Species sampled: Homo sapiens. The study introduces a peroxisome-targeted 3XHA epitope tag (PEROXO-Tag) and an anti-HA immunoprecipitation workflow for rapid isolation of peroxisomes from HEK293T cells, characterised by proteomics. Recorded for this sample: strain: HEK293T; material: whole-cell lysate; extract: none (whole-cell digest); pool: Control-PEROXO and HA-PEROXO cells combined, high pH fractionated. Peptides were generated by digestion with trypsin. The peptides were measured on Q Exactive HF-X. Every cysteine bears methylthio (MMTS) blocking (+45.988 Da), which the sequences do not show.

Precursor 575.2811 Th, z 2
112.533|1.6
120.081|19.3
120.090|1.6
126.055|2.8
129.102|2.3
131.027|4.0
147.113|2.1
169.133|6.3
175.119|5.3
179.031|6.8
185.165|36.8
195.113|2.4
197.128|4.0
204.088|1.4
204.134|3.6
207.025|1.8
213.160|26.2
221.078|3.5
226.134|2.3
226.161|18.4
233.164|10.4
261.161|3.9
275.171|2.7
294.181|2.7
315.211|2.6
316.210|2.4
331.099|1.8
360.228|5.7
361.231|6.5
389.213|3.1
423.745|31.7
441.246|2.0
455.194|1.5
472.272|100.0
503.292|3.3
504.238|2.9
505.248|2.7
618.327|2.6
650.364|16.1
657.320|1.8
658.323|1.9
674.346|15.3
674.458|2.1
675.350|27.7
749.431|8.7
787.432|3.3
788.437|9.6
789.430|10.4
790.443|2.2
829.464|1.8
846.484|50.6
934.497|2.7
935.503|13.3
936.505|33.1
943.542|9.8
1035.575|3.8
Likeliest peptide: GCPPVFNTLR
Reliability: almost certain
Could also be: none
Chemical formula: C50H80N14O13S2
Calculated monoisotopic mass: 1148.5471 Da
Precursor mass error: +0.5 ppm
Explained intensity: 49%
Bonds covered: 6 of 9
Order not fixed by the main ion series: G1-C2, N7-L9
Identified fragments:
472.272	y8++
846.484	y7
423.745	y7++
120.081	imm F
650.364	y5
943.542	y8
749.431	y6
179.031	a2
169.133	int PV-CO
175.119	y1
197.128	int PV
503.292	y4
294.181	int PPV
195.113	int PP
829.464	y7-NH3
207.025	b2